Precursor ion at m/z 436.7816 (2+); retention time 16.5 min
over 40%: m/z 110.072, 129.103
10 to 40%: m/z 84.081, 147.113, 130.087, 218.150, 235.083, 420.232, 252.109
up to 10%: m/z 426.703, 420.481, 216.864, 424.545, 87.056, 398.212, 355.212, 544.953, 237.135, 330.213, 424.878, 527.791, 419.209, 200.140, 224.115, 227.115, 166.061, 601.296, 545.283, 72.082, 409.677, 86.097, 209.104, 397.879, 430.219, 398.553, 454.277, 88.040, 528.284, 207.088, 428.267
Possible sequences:
- KIKELNK, probability 60%
Measured neutral mass: 871.549 Da
Peak assignments:
* 129.103 = y1-H2O
* 84.081 = imm(K-NH3)
* 147.113 = y1
* 130.087 = y1-NH3
* 87.056 = imm(N)
* 355.212 = b6-NH3^2+
* 86.097 = imm(L/I)
* 428.267 = precursor-NH3^2+

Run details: The sample originates from Mus musculus. The proteins were cleaved with trypsin. The instrument was Q Exactive HF-X, and the fragmentation method was HCD.